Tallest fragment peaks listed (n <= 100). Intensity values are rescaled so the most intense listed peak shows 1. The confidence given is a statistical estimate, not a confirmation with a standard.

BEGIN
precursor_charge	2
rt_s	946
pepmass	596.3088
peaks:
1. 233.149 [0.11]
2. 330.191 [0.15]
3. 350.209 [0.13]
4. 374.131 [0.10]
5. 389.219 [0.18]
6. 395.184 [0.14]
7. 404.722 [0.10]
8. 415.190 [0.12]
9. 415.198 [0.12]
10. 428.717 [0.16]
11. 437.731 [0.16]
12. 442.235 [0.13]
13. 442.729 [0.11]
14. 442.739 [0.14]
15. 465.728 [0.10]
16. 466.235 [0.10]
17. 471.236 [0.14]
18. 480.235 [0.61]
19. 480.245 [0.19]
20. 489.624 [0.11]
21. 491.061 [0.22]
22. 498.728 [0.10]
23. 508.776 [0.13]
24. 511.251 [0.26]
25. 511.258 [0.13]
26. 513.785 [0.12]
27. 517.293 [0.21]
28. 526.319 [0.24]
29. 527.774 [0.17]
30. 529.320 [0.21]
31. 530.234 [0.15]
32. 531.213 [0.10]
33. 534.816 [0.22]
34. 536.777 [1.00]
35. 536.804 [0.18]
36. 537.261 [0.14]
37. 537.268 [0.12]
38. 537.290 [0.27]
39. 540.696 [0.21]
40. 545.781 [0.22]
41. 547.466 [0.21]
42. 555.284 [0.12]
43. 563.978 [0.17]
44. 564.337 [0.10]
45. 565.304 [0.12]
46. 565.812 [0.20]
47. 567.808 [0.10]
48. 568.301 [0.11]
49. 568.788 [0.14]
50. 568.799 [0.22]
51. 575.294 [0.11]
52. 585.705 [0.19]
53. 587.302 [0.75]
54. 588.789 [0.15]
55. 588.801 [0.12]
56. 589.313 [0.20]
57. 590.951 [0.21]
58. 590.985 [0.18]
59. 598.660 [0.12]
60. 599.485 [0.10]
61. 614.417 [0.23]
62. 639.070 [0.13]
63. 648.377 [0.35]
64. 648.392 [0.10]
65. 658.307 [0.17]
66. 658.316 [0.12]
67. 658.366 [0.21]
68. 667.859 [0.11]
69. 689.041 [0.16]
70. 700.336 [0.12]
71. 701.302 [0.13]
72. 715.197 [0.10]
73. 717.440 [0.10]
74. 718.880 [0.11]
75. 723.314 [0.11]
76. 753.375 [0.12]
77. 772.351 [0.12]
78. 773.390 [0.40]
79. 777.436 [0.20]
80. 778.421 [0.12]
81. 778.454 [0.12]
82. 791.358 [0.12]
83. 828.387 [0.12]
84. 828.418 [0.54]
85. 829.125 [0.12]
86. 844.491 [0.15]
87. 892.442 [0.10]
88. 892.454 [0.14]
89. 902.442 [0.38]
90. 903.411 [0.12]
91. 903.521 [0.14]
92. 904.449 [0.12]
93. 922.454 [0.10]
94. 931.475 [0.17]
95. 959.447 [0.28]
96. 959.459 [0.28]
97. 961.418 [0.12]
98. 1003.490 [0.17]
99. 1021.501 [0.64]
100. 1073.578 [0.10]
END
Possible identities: {"GLEDERKMLT": "very high, 99%"}
Mods: none | Molecular formula: C49H86N14O18S | Monoisotopic mass: 1190.5965 Da | Error: +5.5 ppm | From protein: Cytochrome b-c1 complex subunit 6, mitochondrial (Uqcrh, P99028) | Residues: 2-11 | Organism: Mus musculus | Observed mass: 1190.603 Da | Order not shown by the fragments: G1-L2
Fragment matches: 536.777 -> b9(2+), 587.302 -> precursor-18(2+), 1021.501 -> y8, 480.235 -> b8(2+), 828.418 -> b7, 959.459 -> b8, 511.251 -> y8(2+), 777.436 -> y6, 389.219 -> y6(2+), 527.774 -> b9-18(2+), 1003.490 -> y8-18, 437.731 -> y7-18(2+), 471.236 -> b8-18(2+), 892.454 -> y7, 700.336 -> b6, 415.190 -> b4, 233.149 -> y2, 648.392 -> y5

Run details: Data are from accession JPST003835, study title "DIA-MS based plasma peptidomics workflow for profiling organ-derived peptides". Taxon: Mus musculus. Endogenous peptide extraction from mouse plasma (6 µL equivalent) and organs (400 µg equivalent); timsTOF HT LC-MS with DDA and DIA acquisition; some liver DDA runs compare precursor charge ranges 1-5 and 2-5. Note that the peptides were measured with no protease digestion. The instrument in this experiment was timsTOF HT.